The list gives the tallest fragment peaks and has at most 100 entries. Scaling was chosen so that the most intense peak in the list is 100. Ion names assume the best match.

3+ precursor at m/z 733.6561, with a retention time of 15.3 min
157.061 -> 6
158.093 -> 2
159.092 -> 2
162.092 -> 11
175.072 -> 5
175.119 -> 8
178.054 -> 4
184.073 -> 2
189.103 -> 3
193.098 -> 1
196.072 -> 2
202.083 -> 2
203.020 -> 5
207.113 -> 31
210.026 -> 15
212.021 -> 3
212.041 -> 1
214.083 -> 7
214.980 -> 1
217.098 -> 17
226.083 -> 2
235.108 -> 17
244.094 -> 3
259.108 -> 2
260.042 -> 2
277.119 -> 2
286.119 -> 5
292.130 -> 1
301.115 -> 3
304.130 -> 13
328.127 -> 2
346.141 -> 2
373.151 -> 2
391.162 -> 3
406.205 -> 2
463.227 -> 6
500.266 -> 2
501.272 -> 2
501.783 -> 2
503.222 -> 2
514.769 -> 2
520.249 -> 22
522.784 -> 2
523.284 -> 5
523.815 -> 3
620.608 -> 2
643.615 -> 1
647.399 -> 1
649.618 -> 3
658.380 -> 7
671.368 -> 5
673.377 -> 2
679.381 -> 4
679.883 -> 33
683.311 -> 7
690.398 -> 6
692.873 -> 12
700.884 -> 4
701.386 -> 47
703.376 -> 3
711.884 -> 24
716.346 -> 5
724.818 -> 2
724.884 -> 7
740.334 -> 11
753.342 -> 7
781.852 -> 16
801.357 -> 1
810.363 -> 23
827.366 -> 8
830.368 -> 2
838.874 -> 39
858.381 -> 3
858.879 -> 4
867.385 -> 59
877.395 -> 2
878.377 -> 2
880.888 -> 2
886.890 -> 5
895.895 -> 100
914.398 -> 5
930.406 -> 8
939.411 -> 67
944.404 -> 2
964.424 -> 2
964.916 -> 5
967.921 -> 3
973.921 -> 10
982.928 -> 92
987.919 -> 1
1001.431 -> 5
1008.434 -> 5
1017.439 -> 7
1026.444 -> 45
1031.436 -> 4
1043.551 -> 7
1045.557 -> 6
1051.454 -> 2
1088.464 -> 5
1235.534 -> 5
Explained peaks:
175.12: y1+
406.21: y4+
463.23: y5+
520.25: y6+
683.31: y7+
740.33: y8+
827.37: y9+
914.40: y10+
1001.43: y11+
1088.46: y12+
1235.53: y13+
753.34: y16++
781.85: y17++
810.36: y18++
838.87: y19++
867.39: y20++
895.90: y21++
939.41: y22++
982.93: y23++
1026.44: y24++
235.11: b2+
964.42: b12+
158.09: y1-NH3+
503.22: y6-NH3+
801.36: y18-H2O++
830.37: y19-NH3++
858.38: y20-H2O++
858.88: y20-NH3++
886.89: y21-H2O++
930.41: y22-H2O++
973.92: y23-H2O++
1017.44: y24-H2O++
217.10: b2-H2O+
304.13: b3-H2O+
391.16: b4-H2O+
207.11: a2+
157.06: int SS-H2O
175.07: int SS
184.07: int SGG-H2O
202.08: int SGG
Best match: FSSSGGGGGGGRFSSSSGYGGGSSR
Reliability: confident, 99%
Other contenders: none
Calculated monoisotopic mass: 2197.9373 Da
Matched intensity: 69%
Bond coverage: 20 of 24
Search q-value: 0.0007
Taxon: Homo sapiens
Measured neutral mass: 2197.946 Da

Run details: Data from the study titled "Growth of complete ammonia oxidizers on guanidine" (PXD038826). Taxonomy: Candidatus Nitrospira inopinata. Protease: trypsin. Instrument: Q Exactive HF (fragmentation by HCD).